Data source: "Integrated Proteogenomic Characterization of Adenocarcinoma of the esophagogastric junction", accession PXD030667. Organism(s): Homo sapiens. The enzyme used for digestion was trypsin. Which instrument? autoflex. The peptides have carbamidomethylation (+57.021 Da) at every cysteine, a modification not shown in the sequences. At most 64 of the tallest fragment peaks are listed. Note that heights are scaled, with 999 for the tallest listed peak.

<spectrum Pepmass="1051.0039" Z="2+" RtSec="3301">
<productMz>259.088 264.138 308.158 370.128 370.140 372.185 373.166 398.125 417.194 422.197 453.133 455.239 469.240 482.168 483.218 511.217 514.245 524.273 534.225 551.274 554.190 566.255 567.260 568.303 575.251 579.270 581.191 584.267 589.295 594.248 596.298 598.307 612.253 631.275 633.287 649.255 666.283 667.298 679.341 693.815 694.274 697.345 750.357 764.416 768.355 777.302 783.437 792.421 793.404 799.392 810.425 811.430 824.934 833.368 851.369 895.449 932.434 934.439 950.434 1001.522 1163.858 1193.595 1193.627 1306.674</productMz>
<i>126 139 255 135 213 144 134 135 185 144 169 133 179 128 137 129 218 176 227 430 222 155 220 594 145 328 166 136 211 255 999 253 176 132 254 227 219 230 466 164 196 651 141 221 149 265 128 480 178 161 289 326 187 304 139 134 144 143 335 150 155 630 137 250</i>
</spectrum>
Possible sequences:
#1 LS(ph)GDQITLPTTVDYSSVPK (good, 90%)
Formula: C89H146N21O35P
Calculated mass: 2100.0028 Da
Mass error: -4.5 ppm
Share of listed intensity explained: 29%
Bond coverage: 5 of 18
Protein: Receptor-binding cancer antigen expressed on SiSo cells (EBAG9, O00559)
Protein positions: 35-53
Taxon: Homo sapiens
Precursor neutral mass: 2099.993 Da
Marked peaks: y11 1193.595, y12 1306.674, y15^2 824.934, b4 453.133, b5 581.191, b6 694.274, b5-98 483.218, b6-98 596.298, b7-98 697.345, b8-98 810.425, a6 666.283, internal TTVD 417.194, internal PTTVD 514.245